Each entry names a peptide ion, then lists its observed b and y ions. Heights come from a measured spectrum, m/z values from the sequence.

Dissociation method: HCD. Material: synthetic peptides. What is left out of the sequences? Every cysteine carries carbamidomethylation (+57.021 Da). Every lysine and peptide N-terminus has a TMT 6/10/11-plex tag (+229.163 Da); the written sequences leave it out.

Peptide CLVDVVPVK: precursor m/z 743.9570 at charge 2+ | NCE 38
376.276	519	y1
390.201	390	b1
475.344	20	y2
503.285	240	b2
572.397	999	y3
602.353	150	b3
671.465	160	y4
717.380	589	b4
770.534	100	y5
816.449	320	b5
885.561	70	y6
915.517	240	b6
984.629	40	y7
1097.713	20	y8
1111.638	20	b8

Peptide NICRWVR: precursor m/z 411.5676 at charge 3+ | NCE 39
175.119	849	y1
274.187	260	y2
308.688	40	y4^2
344.213	999	b1
387.218	549	b4^2
388.703	50	y5^2
445.245	80	y6^2
457.297	360	b2
460.267	400	y3
480.258	90	b5^2
617.328	70	b3
776.398	10	y5

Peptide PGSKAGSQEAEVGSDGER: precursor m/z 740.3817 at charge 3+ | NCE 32
175.119	290	y1
361.183	999	y3
384.244	20	b2
414.771	80	b4^2
450.289	90	b5^2
478.800	80	b6^2
522.316	70	b7^2
586.345	180	b8^2
620.263	100	y6
650.867	390	b9^2
686.385	220	b10^2
719.332	170	y7
750.907	739	b11^2
800.441	260	b12^2
828.951	80	b13^2
848.374	50	y8
872.468	60	b14^2
874.934	30	y15^2
919.412	140	y9
929.981	869	b15^2
946.961	60	y17^2
958.492	50	b16^2
1023.013	250	b17^2
1048.454	60	y10

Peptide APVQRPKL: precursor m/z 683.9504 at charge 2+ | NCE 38
301.207	999	b1
391.248	60	b5^2
398.260	30	b2
489.360	20	y2
497.328	70	b3
533.850	340	y7^2
586.413	430	y3
618.403	120	b7^2
625.387	70	b4
742.514	40	y4
781.488	100	b5
870.572	40	y5
969.641	30	y6
1066.693	789	y7